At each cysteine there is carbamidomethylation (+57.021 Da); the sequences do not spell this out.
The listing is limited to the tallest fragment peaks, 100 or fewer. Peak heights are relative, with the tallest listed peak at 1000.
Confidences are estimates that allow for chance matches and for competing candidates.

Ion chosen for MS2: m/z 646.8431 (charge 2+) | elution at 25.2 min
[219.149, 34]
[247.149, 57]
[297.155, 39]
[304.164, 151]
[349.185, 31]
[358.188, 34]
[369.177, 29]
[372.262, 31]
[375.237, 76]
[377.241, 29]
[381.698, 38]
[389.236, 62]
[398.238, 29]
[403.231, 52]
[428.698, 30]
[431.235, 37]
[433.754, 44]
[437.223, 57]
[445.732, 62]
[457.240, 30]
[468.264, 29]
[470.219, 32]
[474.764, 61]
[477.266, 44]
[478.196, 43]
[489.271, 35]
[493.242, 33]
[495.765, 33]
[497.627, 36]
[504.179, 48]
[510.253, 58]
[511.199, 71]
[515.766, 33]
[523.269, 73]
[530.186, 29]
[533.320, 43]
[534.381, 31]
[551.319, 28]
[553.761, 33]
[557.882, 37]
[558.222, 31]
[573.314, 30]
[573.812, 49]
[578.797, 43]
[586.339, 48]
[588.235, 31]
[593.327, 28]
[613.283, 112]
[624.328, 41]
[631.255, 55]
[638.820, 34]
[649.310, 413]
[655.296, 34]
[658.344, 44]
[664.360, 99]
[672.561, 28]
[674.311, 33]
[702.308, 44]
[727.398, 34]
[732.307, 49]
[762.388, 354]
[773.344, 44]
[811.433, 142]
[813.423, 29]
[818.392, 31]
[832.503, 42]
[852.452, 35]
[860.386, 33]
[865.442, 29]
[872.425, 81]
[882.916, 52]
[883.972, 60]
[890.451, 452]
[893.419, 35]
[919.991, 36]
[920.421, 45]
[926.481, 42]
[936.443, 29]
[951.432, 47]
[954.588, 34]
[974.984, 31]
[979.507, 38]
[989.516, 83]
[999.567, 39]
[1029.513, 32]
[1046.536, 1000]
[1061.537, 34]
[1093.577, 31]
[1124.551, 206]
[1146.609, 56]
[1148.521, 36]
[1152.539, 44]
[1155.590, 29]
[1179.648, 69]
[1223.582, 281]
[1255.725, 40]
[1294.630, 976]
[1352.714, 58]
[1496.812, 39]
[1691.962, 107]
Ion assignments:
375.237	y3
489.271	y4
649.310	y5
762.388	y6
381.698	y6++
890.451	y7
445.732	y7++
989.516	y8
1046.536	y9
573.314	y10++
247.149	b2
304.164	b3
403.231	b4
872.425	y7-H2O
437.223	y7-NH3++
1029.513	y9-NH3
219.149	a2
398.238	int GVQL
Proposed sequence: FVGVQLCNSLR
How sure: confident
Modifications: only the fixed ones
Error: +0.7 ppm
Matched intensity: 38%
Backbone bonds with an ion: 8 of 10
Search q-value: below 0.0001
Source protein: Target of Nesh-SH3 (ABI3BP, Q7Z7G0)
Position in protein: 969-979
Species: Homo sapiens
Residues whose order the peaks leave open: S9-R11

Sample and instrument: Sampled organism(s): Homo sapiens. Leaflet tissue homogenised in T-PER with protease inhibitors, acetone precipitation, urea, DTT/iodoacetamide, trypsin digestion, C18 ZipTip desalting; nanoUHPLC C18 (Bruker Fifteen column), timsTOF Pro DDA-PASEF, positive mode. Proteins were cut into peptides with trypsin.